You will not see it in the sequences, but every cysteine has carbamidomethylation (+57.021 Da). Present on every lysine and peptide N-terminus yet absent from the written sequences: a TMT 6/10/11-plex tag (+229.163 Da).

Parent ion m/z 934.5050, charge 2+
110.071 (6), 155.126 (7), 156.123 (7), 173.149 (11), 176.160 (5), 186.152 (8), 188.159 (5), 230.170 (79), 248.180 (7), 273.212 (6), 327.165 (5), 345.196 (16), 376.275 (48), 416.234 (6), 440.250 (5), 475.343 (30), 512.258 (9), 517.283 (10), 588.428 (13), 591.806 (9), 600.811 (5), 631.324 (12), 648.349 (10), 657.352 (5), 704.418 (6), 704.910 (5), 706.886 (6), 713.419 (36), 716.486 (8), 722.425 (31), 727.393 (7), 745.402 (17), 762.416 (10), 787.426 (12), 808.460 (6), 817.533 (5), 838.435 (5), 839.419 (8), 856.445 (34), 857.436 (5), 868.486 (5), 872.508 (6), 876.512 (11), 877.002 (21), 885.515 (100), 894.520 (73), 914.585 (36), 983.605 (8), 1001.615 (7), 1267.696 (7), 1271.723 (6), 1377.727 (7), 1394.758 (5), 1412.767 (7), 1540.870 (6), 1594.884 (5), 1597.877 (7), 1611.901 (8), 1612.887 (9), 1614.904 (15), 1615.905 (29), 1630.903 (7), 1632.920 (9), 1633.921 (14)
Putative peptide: DATNRS(+79.97)PTQIVK [99%]
Molecular formula: C71[13C]8H137N20[15N]2O27P; Explained intensity: 53%; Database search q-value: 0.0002
Annotation: cleaved tag (230.170); internal-PTQ (327.165); b1 (345.196); y1 (376.275); b2 (416.234); internal-PTQI (440.250); y2 (475.343); b3 (517.283); y3 (588.428); b9-98(2+) (591.806); b4 (631.324); b10-98(2+) (648.349); y11-98(2+) (713.419); y4 (716.486); y11(2+) (762.416); b5 (787.426); y5 (817.533); b6-98 (856.445); precursor-98(2+) (885.515); y6 (914.585); y7-98 (983.605); b11-98 (1394.758)

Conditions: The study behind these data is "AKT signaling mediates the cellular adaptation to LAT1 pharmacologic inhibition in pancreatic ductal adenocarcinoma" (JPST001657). The sample comes from Homo sapiens. Proteolytic enzyme: trypsin. Instrument: Q Exactive.